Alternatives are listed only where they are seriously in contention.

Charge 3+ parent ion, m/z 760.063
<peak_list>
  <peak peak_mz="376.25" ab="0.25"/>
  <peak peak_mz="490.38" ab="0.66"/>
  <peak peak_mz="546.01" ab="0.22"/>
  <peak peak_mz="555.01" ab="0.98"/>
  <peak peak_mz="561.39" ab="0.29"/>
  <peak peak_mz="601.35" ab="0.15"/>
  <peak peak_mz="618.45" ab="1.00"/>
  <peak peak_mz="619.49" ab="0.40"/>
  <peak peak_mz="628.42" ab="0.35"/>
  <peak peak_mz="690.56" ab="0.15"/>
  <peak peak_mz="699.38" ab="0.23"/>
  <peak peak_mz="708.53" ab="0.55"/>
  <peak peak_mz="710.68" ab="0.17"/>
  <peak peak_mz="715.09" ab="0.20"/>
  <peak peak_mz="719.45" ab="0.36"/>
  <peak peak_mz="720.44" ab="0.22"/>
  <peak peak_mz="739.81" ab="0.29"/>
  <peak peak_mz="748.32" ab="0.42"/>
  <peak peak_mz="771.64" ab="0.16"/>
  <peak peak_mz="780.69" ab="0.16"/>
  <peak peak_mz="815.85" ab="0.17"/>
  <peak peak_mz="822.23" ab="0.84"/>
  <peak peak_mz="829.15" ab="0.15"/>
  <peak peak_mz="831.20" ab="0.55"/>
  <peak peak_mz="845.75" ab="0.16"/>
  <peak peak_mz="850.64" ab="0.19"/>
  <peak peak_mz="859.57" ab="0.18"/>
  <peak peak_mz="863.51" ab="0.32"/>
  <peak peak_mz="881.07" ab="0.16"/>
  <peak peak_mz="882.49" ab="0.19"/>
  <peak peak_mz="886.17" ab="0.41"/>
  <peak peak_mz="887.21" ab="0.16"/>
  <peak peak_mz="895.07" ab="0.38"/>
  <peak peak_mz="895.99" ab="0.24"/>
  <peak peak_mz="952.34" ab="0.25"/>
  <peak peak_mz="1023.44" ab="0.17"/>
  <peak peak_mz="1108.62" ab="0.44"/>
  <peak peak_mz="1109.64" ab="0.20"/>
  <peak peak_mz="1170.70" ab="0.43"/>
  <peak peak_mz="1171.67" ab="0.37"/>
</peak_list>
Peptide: ITHSPLTIC[+57.0215]FPEYTGANK[+229.1629], probability 99%
Modifications: carbamidomethylation on C9 and a TMT 6/10/11-plex tag on K18
Formula: C100[13C]4H161N24[15N]O30S
Monoisotopic mass: 2277.1666 Da
Share of listed intensity explained: 74%
Bonds covered: 10 of 17
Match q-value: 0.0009
Protein: Guanine nucleotide-binding protein G(i) subunit alpha-2 (GNAI2, P04899)
Labelled peaks: 376.25 -> y1 | 490.38 -> y2 | 555.01 -> y8^2 | 561.39 -> y3 | 601.35 -> y4-17 | 618.45 -> y4 | 619.49 -> y4 iso1 | 628.42 -> y9^2 | 708.53 -> y10^2 | 719.45 -> y5 | 720.44 -> y5 iso1 | 771.64 -> b13-18^2 | 780.69 -> b13^2 | 815.85 -> y12^2 | 831.20 -> b14^2 | 850.64 -> b15-18^2 | 859.57 -> b15^2 | 863.51 -> b8 | 882.49 -> y6 | 886.17 -> b16-18^2 | 895.07 -> b16^2 | 952.34 -> b17^2 | 1023.44 -> b9 or y16-18^2 | 1108.62 -> y8 | 1109.64 -> y8 iso1 | 1170.70 -> b10 | 1171.67 -> b10 iso1

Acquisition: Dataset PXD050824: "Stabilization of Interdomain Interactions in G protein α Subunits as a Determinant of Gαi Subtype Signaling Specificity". Sample from Homo sapiens. Digestion of the proteins employed trypsin. Measured on Orbitrap Fusion (CID). Fragment m/z values are accurate only to about 0.5.